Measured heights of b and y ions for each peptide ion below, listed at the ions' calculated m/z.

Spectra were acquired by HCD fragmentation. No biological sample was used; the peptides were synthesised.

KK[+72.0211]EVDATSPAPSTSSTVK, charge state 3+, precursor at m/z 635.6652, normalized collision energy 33
	[147.113,6.8] y1
	[246.181,2.0] y2
	[329.218,3.6] b2
	[336.682,2.7] b5^2+
	[347.229,3.7] y3
	[372.200,3.0] b6^2+
	[403.716,44.1] y8^2+
	[422.724,2.2] b7^2+
	[434.261,4.5] y4
	[439.235,3.6] y9^2+
	[458.261,3.3] b3
	[487.761,8.2] y10^2+
	[521.293,4.3] y5
	[531.277,1.7] y11^2+
	[557.329,6.8] b4
	[622.341,11.1] y6
	[672.356,20.8] b5
	[709.373,17.6] y7
	[743.393,14.7] b6
	[806.425,100.0] y8
	[844.441,10.4] b7
	[877.463,17.3] y9
	[931.473,19.4] b8
	[974.515,36.8] y10
	[1028.526,0.7] b9
	[1061.547,4.8] y11
	[1099.563,5.4] b10

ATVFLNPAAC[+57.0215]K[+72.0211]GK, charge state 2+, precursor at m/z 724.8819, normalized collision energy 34
	[147.113,29.5] y1
	[173.092,48.2] b2
	[204.134,34.6] y2
	[272.160,97.2] b3
	[404.250,100.0] y3
	[419.229,71.1] b4
	[646.356,9.8] b6
	[651.829,13.9] b12^2+

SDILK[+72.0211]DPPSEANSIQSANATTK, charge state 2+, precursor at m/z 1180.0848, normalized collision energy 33
	[147.113,11.4] y1
	[316.150,80.1] b3
	[349.208,11.1] y3
	[420.245,8.6] y4
	[429.234,52.1] b4
	[692.357,23.4] y7
	[759.873,12.9] y15^2+
	[808.400,100.0] y16^2+
	[820.416,17.6] y8
	[933.500,9.3] y9
	[1020.532,10.0] y10
	[1134.575,10.2] y11
	[1136.569,51.7] y21^2+
	[1205.612,18.3] y12
	[1334.655,11.6] y13
	[1421.687,12.8] y14
	[1518.740,27.0] y15
	[1615.792,95.4] y16
	[1730.819,9.6] y17

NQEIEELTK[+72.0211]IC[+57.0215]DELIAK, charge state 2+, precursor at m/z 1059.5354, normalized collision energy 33
	[147.113,19.1] y1
	[218.150,23.9] y2
	[243.109,85.0] b2
	[331.234,22.2] y3
	[372.151,100.0] b3
	[444.318,12.7] y4
	[485.235,15.8] b4
	[573.361,12.1] y5
	[614.278,16.1] b5
	[688.388,14.0] y6
	[715.845,47.0] b11^2+
	[957.452,12.0] b8

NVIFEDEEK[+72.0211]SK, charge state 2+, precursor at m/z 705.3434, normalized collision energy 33
	[147.113,54.4] y1
	[214.119,83.8] b2
	[234.145,6.7] y2
	[327.203,27.4] b3
	[434.261,22.5] y3
	[563.304,11.5] y4
	[692.346,13.5] y5
	[807.373,25.6] y6
	[936.416,32.2] y7
	[1083.484,100.0] y8
	[1196.568,56.9] y9

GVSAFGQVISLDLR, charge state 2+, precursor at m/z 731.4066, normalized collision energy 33
	[157.097,16.9] b2
	[175.119,22.5] y1
	[244.129,16.1] b3
	[288.203,70.8] y2
	[315.166,9.3] b4
	[403.230,6.8] y3
	[462.235,4.4] b5
	[472.282,1.9] y8^2+
	[516.314,4.2] y4
	[603.346,34.8] y5
	[647.315,2.0] b7
	[716.430,58.1] y6
	[815.499,43.3] y7
	[943.557,20.9] y8
	[1000.579,100.0] y9
	[1059.583,2.1] b11
	[1147.647,56.5] y10
	[1218.684,9.2] y11
	[1305.716,15.2] y12

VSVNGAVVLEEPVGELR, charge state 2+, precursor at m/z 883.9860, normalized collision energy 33
	[175.119,8.9] y1
	[187.108,9.4] b2
	[286.176,1.5] b3
	[288.203,13.0] y2
	[400.219,2.4] b4
	[417.246,1.0] y3
	[457.241,2.7] b5
	[474.267,5.3] y4
	[528.278,7.3] b6
	[573.336,1.2] y5
	[627.346,3.5] b7
	[670.388,44.9] y6
	[726.414,1.0] b8
	[799.431,29.6] y7
	[928.473,43.0] y8
	[1041.557,73.5] y9
	[1140.626,100.0] y10
	[1239.694,55.8] y11
	[1310.731,14.5] y12
	[1350.726,0.6] b14
	[1367.753,24.4] y13
	[1481.796,15.3] y14
	[1580.864,1.4] y15
	[1667.896,0.6] y16

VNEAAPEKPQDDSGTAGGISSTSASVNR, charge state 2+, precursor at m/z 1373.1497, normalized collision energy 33
	[289.162,13.8] y2
	[343.161,23.5] b3
	[485.235,16.6] b5
	[908.443,27.1] y9
	[953.940,31.9] y20^2+
	[1017.988,38.8] y21^2+
	[1131.036,100.0] y23^2+
	[1135.570,19.3] y12
	[1166.554,18.0] y24^2+
	[1364.676,24.8] y15
	[1451.708,53.7] y16
	[1906.874,70.4] y20

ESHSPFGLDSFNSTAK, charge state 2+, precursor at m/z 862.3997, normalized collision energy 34
	[147.113,47.8] y1
	[319.198,19.2] y3
	[354.141,50.2] b3
	[406.230,13.1] y4
	[441.173,50.0] b4
	[520.273,39.2] y5
	[754.362,26.9] y14^2+
	[754.373,26.9] y7
	[869.400,20.1] y8
	[1039.505,45.5] y10
	[1283.627,100.0] y12
	[1370.659,23.7] y13